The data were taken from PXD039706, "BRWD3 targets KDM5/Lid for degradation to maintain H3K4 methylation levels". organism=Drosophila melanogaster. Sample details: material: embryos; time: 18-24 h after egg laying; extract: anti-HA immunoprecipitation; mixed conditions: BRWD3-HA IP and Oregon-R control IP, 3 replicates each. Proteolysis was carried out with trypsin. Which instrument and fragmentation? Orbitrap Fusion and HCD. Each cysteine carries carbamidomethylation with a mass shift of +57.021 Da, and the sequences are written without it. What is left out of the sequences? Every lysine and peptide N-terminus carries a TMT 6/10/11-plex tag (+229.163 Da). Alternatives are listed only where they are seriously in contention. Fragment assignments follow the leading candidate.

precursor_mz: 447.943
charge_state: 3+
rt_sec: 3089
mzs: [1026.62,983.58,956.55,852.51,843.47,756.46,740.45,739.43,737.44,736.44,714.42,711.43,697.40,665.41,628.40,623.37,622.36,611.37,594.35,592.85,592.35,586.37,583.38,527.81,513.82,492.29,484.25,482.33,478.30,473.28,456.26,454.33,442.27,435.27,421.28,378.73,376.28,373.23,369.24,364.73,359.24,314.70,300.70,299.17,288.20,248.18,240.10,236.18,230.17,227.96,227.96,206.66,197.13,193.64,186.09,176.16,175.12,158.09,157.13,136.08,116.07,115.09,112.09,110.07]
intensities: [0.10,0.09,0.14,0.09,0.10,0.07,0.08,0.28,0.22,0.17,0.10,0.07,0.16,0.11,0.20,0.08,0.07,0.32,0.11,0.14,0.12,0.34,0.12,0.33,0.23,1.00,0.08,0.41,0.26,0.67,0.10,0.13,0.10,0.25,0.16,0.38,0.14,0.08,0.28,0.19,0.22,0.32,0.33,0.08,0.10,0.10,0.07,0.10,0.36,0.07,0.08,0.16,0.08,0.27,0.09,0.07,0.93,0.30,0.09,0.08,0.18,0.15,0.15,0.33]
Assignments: y(1) at 175.12; y(2) at 288.20; y(3) at 359.24; y(4) at 473.28; y(5) at 586.37; y(6) at 714.42; y(7) at 843.47; y(8) at 956.55; b(1)++ at 193.64; b(3) at 628.40; b(3)++ at 314.70; b(4) at 756.46; b(4)++ at 378.73; b(5)++ at 435.27; b(6) at 983.58; b(6)++ at 492.29; b(7)++ at 527.81; y(1)-NH3 at 158.09; y(4)-NH3 at 456.26; y(6)-NH3 at 697.40; b(2)-NH3 at 482.33; b(3)-NH3 at 611.37; b(4)-NH3 at 739.43; b(5)-NH3 at 852.51; precursor-NH3+++ at 442.27; internal NA at 186.09; internal LNA at 299.17; imm R-NH3 at 112.09; whole tag at 230.17
Call: RLQ(+0.98)QLNAIR (0.99)
Elemental formula: C55[13C]4H105N18[15N]O16
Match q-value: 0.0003
Order not fixed by the main ion series: none